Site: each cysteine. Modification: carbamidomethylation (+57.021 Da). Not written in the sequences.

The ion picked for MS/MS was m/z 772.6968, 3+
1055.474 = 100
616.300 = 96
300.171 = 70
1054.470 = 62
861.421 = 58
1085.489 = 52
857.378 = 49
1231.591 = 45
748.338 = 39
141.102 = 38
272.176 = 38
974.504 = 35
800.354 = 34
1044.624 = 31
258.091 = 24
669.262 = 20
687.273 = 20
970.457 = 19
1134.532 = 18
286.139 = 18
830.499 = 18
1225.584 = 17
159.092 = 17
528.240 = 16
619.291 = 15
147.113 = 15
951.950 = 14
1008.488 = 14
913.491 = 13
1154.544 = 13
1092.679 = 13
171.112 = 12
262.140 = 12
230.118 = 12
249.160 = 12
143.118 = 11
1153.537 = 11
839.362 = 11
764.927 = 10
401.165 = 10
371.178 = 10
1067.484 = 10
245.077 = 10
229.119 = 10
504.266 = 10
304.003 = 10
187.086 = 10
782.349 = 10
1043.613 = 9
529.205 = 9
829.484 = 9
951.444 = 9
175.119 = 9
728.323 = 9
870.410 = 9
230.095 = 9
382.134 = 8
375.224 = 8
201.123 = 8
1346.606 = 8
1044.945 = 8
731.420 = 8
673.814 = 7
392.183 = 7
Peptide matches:
  EDHFSALGLDPCLLEDELDK (99%)
Molecular formula: C100H154N24O37S | Theoretical neutral mass: 2315.0627 Da | Precursor mass error: +2.5 ppm | Explained intensity: 53% | Bond coverage: 17 of 19 | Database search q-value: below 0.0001 | Protein's organism: Bos taurus | Residues whose order the peaks leave open: E1-D2, S5-A6
Assigned peaks: 616.30 y(10)++; 861.42 y(7); 1085.49 b(10); 857.38 b(8); 1231.59 y(10); 748.34 y(6); 974.50 y(8); 800.35 b(7); 258.09 int(PC); 669.26 b(6)-H2O; 687.27 b(6); 970.46 b(9); 1134.53 y(9); 286.14 int(GLD); 619.29 y(5); 147.11 y(1); 171.11 int(LG); 262.14 y(2); 143.12 int(LG-CO); 839.36 b(8)-H2O; 1067.48 b(10)-H2O; 245.08 b(2); 229.12 int(LD); 504.27 y(4); 782.35 b(7)-H2O; 529.21 b(4); 728.32 b(13)++; 230.10 int(PC-CO); 382.13 b(3); 375.22 y(3); 201.12 int(LD-CO); 1346.61 y(11); 673.81 y(11)++

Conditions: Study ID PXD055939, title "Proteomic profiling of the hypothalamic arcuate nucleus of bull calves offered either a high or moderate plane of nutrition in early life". Source organism: Bos taurus. The sample: material: hypothalamic arcuate nucleus. Proteins were digested with trypsin. How were the spectra acquired? On Q Exactive HF, using HCD.